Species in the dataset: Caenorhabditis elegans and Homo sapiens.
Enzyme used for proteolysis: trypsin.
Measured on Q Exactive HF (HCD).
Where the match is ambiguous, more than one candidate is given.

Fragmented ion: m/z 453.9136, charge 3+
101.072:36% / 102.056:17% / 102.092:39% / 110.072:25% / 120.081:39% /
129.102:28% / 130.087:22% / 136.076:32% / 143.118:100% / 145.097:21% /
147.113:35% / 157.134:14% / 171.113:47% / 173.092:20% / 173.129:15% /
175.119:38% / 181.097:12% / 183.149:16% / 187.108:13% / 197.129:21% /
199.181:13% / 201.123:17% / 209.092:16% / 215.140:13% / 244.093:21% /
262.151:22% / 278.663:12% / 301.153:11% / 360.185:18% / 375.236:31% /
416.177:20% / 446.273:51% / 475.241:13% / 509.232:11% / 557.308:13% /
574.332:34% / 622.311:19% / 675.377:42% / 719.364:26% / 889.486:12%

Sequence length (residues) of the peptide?
A total of 13 residues.

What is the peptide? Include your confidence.
AVTAQDVTQALSR, probability 99%

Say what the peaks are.
imm(Q) (101.072), a2 (143.118), internal TA-CO (145.097), b2 (171.113), internal TA (173.092), internal VT-CO (173.129), y1 (175.119), internal VT (201.123), internal QD (244.093), y2 (262.151), y5-H2O(2+) (278.663), internal TAQ (301.153), y3 (375.236), internal TAQD (416.177), y4 (446.273), y5-NH3 (557.308), y5 (574.332), y6 (675.377)

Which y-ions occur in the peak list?
y1, y2, y3, y4, y5 and y6.